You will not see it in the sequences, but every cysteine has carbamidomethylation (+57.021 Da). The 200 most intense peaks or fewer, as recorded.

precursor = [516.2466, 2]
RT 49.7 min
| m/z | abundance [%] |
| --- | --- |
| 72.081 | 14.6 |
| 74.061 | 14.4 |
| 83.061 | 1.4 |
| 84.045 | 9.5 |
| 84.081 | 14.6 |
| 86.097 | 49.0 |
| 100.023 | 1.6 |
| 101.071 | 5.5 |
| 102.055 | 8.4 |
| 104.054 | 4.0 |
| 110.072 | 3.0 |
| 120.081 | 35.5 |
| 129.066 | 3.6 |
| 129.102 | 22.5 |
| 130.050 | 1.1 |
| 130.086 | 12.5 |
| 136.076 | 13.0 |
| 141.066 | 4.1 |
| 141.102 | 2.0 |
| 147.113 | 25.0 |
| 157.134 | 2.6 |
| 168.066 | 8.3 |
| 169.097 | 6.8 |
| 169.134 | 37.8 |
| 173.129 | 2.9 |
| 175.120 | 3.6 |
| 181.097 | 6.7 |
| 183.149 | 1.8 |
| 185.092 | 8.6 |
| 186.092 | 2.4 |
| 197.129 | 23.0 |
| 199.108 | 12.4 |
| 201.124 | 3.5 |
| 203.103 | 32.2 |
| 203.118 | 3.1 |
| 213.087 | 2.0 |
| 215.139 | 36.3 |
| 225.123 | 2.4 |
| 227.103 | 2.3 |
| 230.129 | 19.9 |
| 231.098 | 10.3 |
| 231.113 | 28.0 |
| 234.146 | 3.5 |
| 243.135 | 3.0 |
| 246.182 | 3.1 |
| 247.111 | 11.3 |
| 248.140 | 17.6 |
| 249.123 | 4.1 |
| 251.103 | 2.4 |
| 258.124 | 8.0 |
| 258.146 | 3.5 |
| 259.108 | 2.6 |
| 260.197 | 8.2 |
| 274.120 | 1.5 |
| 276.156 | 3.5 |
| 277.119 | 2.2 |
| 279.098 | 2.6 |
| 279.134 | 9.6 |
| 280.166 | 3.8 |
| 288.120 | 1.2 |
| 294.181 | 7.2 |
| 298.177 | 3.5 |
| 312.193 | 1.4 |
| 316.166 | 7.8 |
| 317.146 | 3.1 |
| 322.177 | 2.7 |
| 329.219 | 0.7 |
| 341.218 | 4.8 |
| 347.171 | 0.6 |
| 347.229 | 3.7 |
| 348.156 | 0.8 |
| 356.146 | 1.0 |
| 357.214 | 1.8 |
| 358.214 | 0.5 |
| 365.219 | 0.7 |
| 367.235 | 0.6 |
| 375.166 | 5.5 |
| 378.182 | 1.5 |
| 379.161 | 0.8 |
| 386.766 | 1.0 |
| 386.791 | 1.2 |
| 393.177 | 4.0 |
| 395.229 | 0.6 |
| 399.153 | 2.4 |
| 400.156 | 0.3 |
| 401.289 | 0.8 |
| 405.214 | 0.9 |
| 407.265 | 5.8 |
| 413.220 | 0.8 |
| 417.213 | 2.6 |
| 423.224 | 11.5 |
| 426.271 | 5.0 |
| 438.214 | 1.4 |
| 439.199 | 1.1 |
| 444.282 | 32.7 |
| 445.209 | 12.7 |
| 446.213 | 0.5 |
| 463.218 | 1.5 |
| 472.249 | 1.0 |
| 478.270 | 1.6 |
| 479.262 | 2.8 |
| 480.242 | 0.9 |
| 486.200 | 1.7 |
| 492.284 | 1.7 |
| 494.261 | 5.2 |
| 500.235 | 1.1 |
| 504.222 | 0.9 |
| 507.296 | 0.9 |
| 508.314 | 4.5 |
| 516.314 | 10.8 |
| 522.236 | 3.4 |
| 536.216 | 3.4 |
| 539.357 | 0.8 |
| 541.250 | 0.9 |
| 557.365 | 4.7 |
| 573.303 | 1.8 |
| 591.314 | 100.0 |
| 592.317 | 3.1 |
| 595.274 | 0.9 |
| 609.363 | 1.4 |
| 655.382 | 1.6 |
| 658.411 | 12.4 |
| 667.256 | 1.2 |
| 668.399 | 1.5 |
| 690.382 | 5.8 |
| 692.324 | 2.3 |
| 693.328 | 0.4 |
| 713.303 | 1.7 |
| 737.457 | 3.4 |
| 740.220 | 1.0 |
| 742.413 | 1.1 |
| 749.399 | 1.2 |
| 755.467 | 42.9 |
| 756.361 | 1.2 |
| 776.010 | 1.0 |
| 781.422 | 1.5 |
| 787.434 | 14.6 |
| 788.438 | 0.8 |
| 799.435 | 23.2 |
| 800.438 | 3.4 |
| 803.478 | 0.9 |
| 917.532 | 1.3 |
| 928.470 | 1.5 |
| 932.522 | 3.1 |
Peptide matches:
  QFYDMLSK (highly likely)
Mods: none; Elemental formula: C47H70N10O14S; Bond coverage: 6 of 7; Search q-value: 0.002; Precursor neutral mass: 1030.479 Da; Stretches of unproven order: Q1-F2
What each peak is: 84.045 [immonium Q-NH3]; 84.081 [immonium K-NH3]; 86.097 [immonium L/I]; 101.071 [a1]; 104.054 [immonium M]; 120.081 [immonium F]; 129.102 [y1-H2O]; 130.086 [y1-NH3]; 136.076 [immonium Y]; 147.113 [y1]; 234.146 [y2]; 248.140 [a2]; 258.124 [b2-H2O]; 259.108 [b2-NH3]; 329.219 [y3-H2O]; 347.229 [y3]; 439.199 [b3]; 478.270 [y4]; 536.216 [b4-H2O]; 667.256 [b5-H2O]; 756.361 [y6]
Probable second peptide in the scan: TEGSFTFLK (2+), giving 231.098 [b2]; 260.197 [y2]; 288.120 [b3]; 407.265 [y3]; 508.314 [y4]; 655.382 [y5]; 742.413 [y6]; 799.435 [y7]

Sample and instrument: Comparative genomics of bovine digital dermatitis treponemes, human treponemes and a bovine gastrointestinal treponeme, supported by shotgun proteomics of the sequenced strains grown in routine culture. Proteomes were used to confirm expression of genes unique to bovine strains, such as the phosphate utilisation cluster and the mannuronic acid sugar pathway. Experimental condition: organism: Treponema phagedenis; material: cell pellet. The peptides result from digestion with trypsin. Source instrument: Q Exactive.